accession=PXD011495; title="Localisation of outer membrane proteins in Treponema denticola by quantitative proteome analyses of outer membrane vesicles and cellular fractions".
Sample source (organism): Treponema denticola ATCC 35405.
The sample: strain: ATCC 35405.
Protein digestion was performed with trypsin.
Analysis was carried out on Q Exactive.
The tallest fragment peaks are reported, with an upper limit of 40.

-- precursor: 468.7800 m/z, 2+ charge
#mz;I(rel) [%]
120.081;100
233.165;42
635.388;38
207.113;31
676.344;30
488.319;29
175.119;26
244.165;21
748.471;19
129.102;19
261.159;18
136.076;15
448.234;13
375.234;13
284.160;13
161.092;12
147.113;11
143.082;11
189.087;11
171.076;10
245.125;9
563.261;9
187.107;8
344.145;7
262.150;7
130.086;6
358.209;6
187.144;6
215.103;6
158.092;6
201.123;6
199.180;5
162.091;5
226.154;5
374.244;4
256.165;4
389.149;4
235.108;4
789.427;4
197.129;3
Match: STLFLLSR
Chance of being right: 0.99
Modified residues: none | Chemical formula: C43H73N11O12 | Calculated monoisotopic mass: 935.5440 Da | Mass error: +1.5 ppm | Share of listed intensity explained: 62% | Backbone bonds with an ion: 6 of 7 | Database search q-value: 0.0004 | Protein: Alpha-amylase family protein (TDE_2678, Q73J97) | Location: 1077-1084 | Observed mass: 935.545 Da
Fragment ions: 120.081 F immonium, 233.165 internal LF-CO, 635.388 y5+, 488.319 y4+, 175.119 y1+, 748.471 y6+, 261.159 internal LF, 375.234 y3+, 284.160 b3-H2O+, 161.092 a2+, 189.087 b2+, 171.076 b2-H2O+, 245.125 y2-NH3+, 262.150 y2+, 358.209 y3-NH3+, 158.092 y1-NH3+, 201.123 internal LS, 374.244 internal LFL